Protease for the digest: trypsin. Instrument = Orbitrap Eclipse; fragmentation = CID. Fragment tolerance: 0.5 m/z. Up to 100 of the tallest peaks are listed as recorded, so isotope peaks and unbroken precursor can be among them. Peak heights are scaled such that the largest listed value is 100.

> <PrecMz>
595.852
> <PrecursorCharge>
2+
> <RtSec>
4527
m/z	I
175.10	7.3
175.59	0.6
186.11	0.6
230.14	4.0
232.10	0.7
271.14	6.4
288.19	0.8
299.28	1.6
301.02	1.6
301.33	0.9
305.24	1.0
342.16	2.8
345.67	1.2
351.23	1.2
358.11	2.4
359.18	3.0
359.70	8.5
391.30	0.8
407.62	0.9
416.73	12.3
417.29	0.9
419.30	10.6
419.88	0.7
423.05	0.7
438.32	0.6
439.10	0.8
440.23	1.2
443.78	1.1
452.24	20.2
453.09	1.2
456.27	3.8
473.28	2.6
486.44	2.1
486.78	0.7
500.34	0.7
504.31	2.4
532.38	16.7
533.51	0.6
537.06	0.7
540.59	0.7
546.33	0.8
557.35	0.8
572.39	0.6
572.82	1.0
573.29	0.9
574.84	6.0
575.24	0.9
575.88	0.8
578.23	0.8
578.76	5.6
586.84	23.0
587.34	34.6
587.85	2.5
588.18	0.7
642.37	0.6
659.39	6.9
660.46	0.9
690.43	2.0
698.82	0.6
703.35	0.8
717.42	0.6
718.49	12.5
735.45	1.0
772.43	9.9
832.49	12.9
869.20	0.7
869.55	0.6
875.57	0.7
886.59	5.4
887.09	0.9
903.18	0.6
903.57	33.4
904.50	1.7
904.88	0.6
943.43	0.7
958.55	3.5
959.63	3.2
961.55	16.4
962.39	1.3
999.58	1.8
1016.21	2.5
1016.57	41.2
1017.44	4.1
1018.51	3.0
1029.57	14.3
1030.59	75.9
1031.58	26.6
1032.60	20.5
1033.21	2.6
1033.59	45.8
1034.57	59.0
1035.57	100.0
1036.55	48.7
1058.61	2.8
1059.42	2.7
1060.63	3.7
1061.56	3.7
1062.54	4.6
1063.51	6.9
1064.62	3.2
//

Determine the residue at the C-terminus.
R, arginine.

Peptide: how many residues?
It contains 7 residues.

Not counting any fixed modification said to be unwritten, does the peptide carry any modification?
Modified: yes (a TMTpro tag on the N-terminus).

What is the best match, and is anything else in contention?
(+304.21)-NLWNALR (confidence 0.99)

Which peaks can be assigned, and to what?
b6 at 1016.57 | precursor-H2O++ at 587.34 | b5 at 903.57 | b2 at 532.38 | b4 at 832.49 | b3 at 718.49 | b1 at 419.30 | y6 at 772.43 | y1 at 175.10 | y5 at 659.39 | y2-NH3 at 271.14 | b5-NH3 at 886.59 | b6 isotope at 1017.44 | y4-NH3 at 456.27 | y3 at 359.18 | y3-NH3 at 342.16 | y4 at 473.28 | a2 at 504.31 | a3 at 690.43 | b5 isotope at 904.50 | y5 isotope at 660.46 | b2 isotope at 533.51